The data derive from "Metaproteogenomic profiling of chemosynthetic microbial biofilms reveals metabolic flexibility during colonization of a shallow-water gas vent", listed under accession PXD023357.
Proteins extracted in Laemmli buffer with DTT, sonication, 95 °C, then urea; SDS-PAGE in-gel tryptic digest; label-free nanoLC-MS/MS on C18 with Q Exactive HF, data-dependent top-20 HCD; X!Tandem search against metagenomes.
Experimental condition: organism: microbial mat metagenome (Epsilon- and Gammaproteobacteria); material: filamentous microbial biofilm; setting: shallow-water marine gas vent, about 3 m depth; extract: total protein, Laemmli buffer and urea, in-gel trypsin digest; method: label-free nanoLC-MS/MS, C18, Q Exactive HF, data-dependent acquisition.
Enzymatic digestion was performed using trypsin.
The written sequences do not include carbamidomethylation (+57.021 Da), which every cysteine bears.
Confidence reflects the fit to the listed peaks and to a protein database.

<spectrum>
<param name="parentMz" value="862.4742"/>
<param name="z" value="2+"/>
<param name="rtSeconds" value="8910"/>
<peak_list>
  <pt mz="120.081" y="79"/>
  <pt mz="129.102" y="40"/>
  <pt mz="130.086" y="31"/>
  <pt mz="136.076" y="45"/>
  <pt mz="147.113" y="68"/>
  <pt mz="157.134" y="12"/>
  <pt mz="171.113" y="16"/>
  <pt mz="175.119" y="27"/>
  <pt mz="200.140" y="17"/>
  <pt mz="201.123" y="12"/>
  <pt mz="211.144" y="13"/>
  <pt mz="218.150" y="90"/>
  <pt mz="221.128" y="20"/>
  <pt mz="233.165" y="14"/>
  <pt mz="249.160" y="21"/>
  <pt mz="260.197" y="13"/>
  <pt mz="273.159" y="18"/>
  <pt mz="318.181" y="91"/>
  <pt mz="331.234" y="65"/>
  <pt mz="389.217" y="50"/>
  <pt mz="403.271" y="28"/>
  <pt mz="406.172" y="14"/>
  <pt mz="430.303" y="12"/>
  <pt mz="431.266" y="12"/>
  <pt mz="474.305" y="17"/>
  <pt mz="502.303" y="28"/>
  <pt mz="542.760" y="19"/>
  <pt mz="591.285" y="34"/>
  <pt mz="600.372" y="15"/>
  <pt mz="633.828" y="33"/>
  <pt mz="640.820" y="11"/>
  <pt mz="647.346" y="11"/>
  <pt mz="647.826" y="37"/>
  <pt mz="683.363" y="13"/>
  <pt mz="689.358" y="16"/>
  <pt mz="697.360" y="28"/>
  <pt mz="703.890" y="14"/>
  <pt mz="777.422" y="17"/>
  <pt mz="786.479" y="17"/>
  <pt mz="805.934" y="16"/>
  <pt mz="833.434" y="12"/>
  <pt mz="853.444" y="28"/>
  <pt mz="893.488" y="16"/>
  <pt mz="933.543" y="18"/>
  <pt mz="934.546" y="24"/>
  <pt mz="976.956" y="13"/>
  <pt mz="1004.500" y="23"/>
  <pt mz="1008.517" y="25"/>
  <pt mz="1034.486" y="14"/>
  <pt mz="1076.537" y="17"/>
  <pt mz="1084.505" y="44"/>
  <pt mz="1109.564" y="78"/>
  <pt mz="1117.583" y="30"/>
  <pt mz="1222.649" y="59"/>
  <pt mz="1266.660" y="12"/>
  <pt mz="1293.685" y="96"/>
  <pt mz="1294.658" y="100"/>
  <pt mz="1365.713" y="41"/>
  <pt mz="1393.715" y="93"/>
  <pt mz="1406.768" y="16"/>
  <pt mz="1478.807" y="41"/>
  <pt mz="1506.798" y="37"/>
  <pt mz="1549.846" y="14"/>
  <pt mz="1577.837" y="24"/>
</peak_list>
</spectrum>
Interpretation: IGFIALTDCAPLVIAK plus a sodium ion in place of a proton (+21.982 Da), site not determined (90%)
Peaks accounted for: F immonium (120.081) | y1-H2O (129.102) | y1-NH3 (130.086) | y1 (147.113) | b2 (171.113) | y2-H2O (200.140) | y2-NH3 (201.123) | int PL (211.144) | y2 (218.150) | b3 (318.181) | y3 (331.234) | int GFIA (389.217) | a4 (403.271) | y4 (430.303) | b4 (431.266) | a5 (474.305) | b5 (502.303) | y12(2+) (647.346) | y13(2+) (703.890) | y14(2+) (777.422) | y15(2+) (805.934) | b8 (853.444) | y9 (1008.517) | b10 (1084.505) | y10 (1109.564) | y11 (1222.649) | a12 (1266.660) | y12 (1293.685) | b12 (1294.658) | a13 (1365.713) | b13 (1393.715) | y13 (1406.768) | a14 (1478.807) | b14 (1506.798) | a15 (1549.846) | b15 (1577.837)